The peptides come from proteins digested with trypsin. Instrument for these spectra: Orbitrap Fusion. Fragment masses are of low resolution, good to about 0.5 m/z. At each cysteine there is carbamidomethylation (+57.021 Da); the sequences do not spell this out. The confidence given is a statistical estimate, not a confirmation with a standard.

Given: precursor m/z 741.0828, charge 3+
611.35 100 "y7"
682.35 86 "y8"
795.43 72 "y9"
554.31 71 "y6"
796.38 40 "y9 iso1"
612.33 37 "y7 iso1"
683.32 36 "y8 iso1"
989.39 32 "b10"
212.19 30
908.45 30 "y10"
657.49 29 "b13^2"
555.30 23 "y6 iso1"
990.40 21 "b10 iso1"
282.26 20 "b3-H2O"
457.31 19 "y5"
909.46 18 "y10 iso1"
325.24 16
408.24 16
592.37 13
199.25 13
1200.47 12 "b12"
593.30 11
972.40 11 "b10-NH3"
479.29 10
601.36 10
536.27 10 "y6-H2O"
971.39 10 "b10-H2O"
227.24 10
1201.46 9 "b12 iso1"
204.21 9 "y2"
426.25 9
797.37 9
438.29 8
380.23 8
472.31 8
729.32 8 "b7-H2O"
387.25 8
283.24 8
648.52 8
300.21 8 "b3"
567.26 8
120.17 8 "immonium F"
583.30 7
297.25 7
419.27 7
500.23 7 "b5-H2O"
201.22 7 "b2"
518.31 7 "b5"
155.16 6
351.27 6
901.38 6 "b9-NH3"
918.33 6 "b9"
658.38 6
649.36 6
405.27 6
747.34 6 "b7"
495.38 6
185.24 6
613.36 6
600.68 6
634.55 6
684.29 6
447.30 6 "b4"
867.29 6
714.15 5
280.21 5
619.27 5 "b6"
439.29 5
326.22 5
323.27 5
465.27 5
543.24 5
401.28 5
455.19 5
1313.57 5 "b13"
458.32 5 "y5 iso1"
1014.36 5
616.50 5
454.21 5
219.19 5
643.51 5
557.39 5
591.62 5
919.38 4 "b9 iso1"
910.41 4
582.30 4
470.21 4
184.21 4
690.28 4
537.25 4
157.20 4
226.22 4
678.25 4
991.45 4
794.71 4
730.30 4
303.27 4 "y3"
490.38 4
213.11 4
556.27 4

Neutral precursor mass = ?
Applying (m/z − 1.00728) × 3 yields 2220.227 Da.

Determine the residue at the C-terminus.
K = lysine.

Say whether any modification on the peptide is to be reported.
Negative.

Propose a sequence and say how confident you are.
LSVFATQGNAPNIIIAGPPGVGK, almost certain

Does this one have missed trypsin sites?
There are none.